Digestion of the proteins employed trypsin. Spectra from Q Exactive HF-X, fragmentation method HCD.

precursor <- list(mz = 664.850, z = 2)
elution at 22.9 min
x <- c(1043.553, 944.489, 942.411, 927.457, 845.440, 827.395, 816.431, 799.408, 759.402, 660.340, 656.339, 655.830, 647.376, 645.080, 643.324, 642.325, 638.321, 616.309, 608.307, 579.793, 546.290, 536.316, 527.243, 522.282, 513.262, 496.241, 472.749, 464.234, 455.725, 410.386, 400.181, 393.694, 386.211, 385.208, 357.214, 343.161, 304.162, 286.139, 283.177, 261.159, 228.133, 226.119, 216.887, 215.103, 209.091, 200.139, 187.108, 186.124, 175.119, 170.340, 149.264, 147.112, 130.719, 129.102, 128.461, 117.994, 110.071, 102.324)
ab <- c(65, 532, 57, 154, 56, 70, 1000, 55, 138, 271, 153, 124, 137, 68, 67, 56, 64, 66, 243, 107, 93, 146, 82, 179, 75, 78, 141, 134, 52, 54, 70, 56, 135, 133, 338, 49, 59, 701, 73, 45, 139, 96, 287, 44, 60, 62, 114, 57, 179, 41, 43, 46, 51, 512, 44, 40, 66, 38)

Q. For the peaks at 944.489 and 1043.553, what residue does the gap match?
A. Subtraction gives 99.064, which matches the residue mass of valine (V) (99.068).

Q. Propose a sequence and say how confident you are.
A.
  LGDVQGVNNKER (confidence 0.99)

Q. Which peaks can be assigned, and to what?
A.
175.119 y1 +R
304.162 y2 +E
660.340 y5 +NNK
759.402 y6 +V
816.431 y7 +G
944.489 y8 +Q
472.749 y8²⁺
1043.553 y9 +V
522.282 y9²⁺
579.793 y10²⁺ +D
608.307 y11²⁺ +G
286.139 b3 +LGD
385.208 b4 +V
513.262 b5 +Q
642.325 y5-H2O
799.408 y7-NH3
927.457 y8-NH3
464.234 y8-NH3²⁺
496.241 b5-NH3
357.214 a4
656.339 precursor-NH3²⁺
187.108 int(DV-CO)
200.139 int(VQ-CO)
215.103 int(DV)
228.133 int(VQ)
343.161 int(DVQ)
400.181 int(GDVQ)